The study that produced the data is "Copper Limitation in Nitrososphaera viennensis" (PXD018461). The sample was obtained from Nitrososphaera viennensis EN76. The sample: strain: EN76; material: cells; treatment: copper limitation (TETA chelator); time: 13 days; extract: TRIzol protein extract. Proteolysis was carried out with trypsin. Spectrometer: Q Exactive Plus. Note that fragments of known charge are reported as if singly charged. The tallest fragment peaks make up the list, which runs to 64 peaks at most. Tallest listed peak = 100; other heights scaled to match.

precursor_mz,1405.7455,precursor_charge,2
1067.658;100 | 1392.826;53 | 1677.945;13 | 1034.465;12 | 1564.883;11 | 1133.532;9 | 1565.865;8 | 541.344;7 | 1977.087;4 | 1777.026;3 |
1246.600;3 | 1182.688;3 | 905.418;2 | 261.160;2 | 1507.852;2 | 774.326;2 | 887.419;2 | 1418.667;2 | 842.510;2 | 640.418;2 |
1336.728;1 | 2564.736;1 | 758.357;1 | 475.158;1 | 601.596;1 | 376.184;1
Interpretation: LFVEDTEAEVLGDPLDPKTTVGPLVR
How sure: very high, 99%
Alternative assignments: none found
Mods: none; Calculated monoisotopic mass: 2809.4749 Da; Error: +0.5 ppm; Intensity explained: 93%; Cleavages seen: 13 of 25; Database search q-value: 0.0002; From protein: Succinate-semialdehyde dehydrogenase (gabD, A0A060HQR8); Position in protein: 282-307; Species: Nitrososphaera viennensis; Observed mass: 2809.476 Da; Stretches of unproven order: L1-F2, V3-E7, P14-L15, P17-K18, G22-R26
Interpreted peaks:
b2: 261.160
int(FVE): 376.184
y5: 541.344
y6: 640.418
y8: 842.510
b8-H2O: 887.419
b8: 905.418
b9: 1034.465
y10: 1067.658
b10: 1133.532
y11: 1182.688
b11: 1246.600
y13: 1392.826
b13: 1418.667
y14: 1507.852
y15: 1564.883
y16: 1677.945
y17: 1777.026
y19: 1977.087